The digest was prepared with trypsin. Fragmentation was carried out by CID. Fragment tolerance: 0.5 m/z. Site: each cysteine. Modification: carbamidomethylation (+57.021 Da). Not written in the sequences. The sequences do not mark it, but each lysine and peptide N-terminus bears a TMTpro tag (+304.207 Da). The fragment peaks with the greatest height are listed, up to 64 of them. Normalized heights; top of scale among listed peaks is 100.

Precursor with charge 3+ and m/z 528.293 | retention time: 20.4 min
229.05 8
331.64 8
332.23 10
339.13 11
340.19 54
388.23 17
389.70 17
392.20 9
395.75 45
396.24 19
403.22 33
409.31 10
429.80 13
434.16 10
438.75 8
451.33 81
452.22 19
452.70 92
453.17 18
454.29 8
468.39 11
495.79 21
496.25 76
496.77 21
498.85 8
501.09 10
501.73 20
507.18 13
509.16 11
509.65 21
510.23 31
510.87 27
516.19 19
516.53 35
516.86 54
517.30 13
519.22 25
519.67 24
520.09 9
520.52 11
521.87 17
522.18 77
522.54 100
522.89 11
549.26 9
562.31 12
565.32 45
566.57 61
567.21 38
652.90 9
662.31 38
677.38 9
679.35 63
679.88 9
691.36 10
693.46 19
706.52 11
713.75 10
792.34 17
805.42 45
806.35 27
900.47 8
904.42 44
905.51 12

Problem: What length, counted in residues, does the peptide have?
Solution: 8 residues in total.

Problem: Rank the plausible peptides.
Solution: EQDQVNNK 0.99

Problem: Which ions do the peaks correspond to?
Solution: 522.54 is p-H2O^3; 452.70 is b5^2; 451.33 is y1; 679.35 is y3; 340.19 is y3^2; 805.42 is b4; 565.32 is y2; 904.42 is b5; 567.21 is b7^2; 403.22 is b4^2; 510.23 is b6^2; 806.35 is b4 M+1; 452.22 is y1 M+1; 389.70 is y4^2; 905.51 is b5 M+1; 562.31 is b2; 677.38 is b3

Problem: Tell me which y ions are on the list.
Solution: y1, y2, y3 and y4.